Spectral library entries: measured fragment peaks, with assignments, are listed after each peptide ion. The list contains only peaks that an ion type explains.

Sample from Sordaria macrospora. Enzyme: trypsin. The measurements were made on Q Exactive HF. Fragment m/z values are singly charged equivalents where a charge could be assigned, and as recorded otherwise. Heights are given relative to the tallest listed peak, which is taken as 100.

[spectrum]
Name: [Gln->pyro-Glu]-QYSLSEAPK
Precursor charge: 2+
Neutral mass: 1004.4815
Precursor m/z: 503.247
Product m/z  Height (%)   label
--------------------------------------
70.066       7            imm(P)
84.045       5            a1
84.082       9            imm(K-NH3)
86.097       69           imm(L/I)
102.056      8            imm(E)
129.103      13           y1-H2O
130.087      7            y1-NH3
136.076      22           imm(Y)
147.113      19           y1
169.097      3            int. AP
173.129      31           int. SL-CO
201.124      11           int. SL
217.082      5            int. SE
226.155      14           y2-H2O
244.166      85           y2
247.108      37           a2
275.104      12           b2
288.118      4            int. SEA
315.203      34           y3
334.139      3            a3
344.123      5            b3-H2O
357.194      4            y7-H2O++
362.135      18           b3
426.234      6            y4-H2O
444.246      12           y4
457.205      3            b4-H2O
513.266      3            y5-H2O
531.279      100          y5
644.363      14           y6
713.386      2            y7-H2O
731.395      16           y7
Confidence: firm, 99%

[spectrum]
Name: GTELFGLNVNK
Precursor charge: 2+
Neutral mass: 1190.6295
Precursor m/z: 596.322
Product m/z  Height (%)   label
--------------------------------------
84.045       13           imm(E-H2O)
84.082       11           imm(K-NH3)
86.097       61           imm(L/I)
102.056      41           imm(E)
120.081      64           imm(F)
129.103      33           y1-H2O
130.087      10           y1-NH3
131.082      23           a2
141.066      57           b2-H2O
147.113      18           y1
159.077      38           b2
186.125      8            int. NV-CO
205.098      7            int. FG
214.119      9            int. NV
215.140      16           int. EL-CO
228.135      11           int. LN
243.135      14           int. EL
244.131      10           y2-NH3
261.156      51           y2
270.109      100          b3-H2O
285.156      18           int. GLN
288.119      47           b3
318.182      7            int. LFG
360.225      17           y3
383.196      9            b4-H2O
384.227      9            int. GLNV
401.205      10           b4
432.225      17           int. FGLN
457.243      7            y4-NH3
474.267      28           y4
644.375      83           y6
774.412      8            y7-NH3
791.443      98           y7
904.526      26           y8
1033.565     8            y9
Confidence: firm, 99%

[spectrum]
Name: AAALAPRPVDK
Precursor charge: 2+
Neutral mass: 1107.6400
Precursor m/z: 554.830
Product m/z  Height (%)   label
--------------------------------------
84.081       15           imm(K-NH3)
86.097       49           imm(L/I)
115.087      23           a2
129.103      16           y1-H2O
130.087      11           y1-NH3
143.082      49           b2
147.113      17           y1
157.134      13           int. AL-CO
169.098      19           int. AP
185.129      16           int. AL
214.119      73           b3
254.161      5            int. PR
256.166      12           int. AAL
282.182      5            int. LAP
299.208      18           a4
327.203      28           b4
353.220      6            int. ALAP
370.246      5            a5
398.241      5            b5
458.262      4            y4
565.308      6            int. PRPVD
711.417      100          y6
782.453      76           y7
895.540      46           y8
962.539      10           b10
966.574      48           y9
1037.614     12           y10
Confidence: firm, 99%

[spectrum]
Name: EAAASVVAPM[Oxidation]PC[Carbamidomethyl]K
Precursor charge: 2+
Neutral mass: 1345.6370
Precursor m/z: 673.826
Product m/z  Height (%)   label
--------------------------------------
129.103      69           y1-H2O
173.092      19           a2
183.077      10           b2-H2O
201.088      32           b2
254.114      33           b3-H2O
272.125      42           b3
325.151      16           b4-H2O
343.162      13           b4
404.197      100          y3
412.182      26           b5-H2O
511.254      19           b6-H2O
584.286      37           y5-CH4SO
648.285      91           y5
655.325      32           y6-CH4SO
719.324      53           y6
754.393      36           y7-CH4SO
818.392      58           y7
853.459      15           y8-CH4SO
917.460      16           y8
940.496      27           y9-CH4SO
1004.495     26           y9
1011.535     11           y10-CH4SO
1075.522     9            y10
Confidence: firm, 99%

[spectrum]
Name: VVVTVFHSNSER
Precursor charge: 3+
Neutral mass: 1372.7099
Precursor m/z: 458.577
Product m/z  Height (%)   label
--------------------------------------
110.072      16           imm(H)
120.081      11           imm(F)
158.093      7            y1-NH3
171.150      100          a2
173.129      29           int. VT-CO
175.119      38           y1
183.113      10           int. VT-H2O
199.145      39           b2
201.124      22           int. VT
257.140      7            int. FH-CO
282.182      24           int. VVT-H2O
285.135      15           int. FH
300.194      6            int. VVT
505.239      6            y4
592.270      54           y5
637.832      4            y11++
711.314      9            y6-H2O
729.329      99           y6
858.387      12           y7-H2O
876.397      91           y7
975.468      28           y8
1058.501     5            y9-H2O
1076.515     34           y9
1157.572     7            y10-H2O
1175.585     28           y10
Confidence: firm, 99%